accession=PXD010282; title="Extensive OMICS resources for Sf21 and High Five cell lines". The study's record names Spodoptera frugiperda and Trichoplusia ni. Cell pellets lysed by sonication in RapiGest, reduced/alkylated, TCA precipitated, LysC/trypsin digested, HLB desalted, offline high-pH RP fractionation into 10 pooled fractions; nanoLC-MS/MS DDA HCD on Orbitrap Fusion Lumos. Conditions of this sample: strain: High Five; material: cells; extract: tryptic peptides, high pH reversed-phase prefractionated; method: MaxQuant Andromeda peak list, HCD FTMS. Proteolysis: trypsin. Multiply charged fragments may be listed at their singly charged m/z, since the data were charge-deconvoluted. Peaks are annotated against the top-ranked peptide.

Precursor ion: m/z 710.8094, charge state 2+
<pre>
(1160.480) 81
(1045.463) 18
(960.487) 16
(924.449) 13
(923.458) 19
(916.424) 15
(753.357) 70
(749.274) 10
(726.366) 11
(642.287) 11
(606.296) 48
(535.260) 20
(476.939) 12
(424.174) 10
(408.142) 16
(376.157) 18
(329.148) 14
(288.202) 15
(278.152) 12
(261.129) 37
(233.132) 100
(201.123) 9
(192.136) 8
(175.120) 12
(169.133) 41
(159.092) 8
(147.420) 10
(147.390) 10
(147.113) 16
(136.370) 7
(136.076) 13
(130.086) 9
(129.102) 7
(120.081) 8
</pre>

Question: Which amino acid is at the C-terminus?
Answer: Lysine, written K.

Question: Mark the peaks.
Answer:
- 147.113: y1 +K
- 278.152: y2 +M
- 535.260: y4 +EQ
- 606.296: y5 +A
- 753.357: y6 +F
- 916.424: y7 +Y
- 1045.463: y8 +E
- 1160.480: y9 +D
- 261.129: b2 +M(ox)L
- 376.157: b3 +D
- 129.102: y1-H2O
- 130.086: y1-NH3
- 233.132: a2
- 329.148: int(AEQ)
- 408.142: int(DEY)
- 120.081: Imm-F
- 136.076: Imm-Y

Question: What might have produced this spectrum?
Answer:
1) M(ox)LDEYFAEQMK (almost certain, 99%)

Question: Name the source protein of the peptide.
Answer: RNA helicase (LOC118277106, A0A9R0EQ90, Spodoptera frugiperda), residues 330 to 340; number of other genes with the same peptide: 2.

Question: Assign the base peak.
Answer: You are looking at a2 at m/z 233.132, which corresponds to the first 2 residues (ML), charge 1+, minus CO.

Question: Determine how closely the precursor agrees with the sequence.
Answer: Theoretical m/z = 710.8098, thus error = -0.6 ppm.